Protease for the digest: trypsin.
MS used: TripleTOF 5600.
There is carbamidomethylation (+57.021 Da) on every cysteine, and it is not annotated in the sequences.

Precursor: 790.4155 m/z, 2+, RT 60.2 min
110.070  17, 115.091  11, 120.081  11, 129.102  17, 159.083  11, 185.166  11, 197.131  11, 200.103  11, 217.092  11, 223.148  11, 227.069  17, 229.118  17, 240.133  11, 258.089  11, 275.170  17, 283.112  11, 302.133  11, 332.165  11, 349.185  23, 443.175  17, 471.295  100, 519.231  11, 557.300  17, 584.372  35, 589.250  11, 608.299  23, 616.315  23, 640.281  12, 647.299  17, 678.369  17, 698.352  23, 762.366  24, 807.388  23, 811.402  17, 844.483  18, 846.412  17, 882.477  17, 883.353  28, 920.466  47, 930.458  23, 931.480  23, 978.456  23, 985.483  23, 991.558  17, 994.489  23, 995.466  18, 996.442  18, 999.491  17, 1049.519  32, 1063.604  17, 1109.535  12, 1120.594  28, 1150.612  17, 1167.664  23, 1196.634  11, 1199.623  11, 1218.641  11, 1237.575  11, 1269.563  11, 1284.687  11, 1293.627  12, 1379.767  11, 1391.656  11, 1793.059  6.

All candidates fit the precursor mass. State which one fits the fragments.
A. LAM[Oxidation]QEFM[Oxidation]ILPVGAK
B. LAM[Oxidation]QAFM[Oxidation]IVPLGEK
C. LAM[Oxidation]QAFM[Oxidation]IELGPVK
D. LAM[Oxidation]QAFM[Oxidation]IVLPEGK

Pick A, LAM[Oxidation]QEFM[Oxidation]ILPVGAK. Ion types: b and y; matched: 11 for A, 3 for B, 4 for C and 4 for D.

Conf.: 0.99
Peak labels: imm. F at 120.08, y(1)-H2O at 129.10, y(3) at 275.17, b(3) at 332.17, y(5) at 471.30, y(6) at 584.37, b(5) at 589.25, y(11)-NH3(2+) at 616.32, y(12)(2+) at 698.35, y(8) at 844.48, b(7) at 883.35, b(8)-H2O at 978.46, y(9) at 991.56, b(8) at 996.44, b(9) at 1109.54, y(10) at 1120.59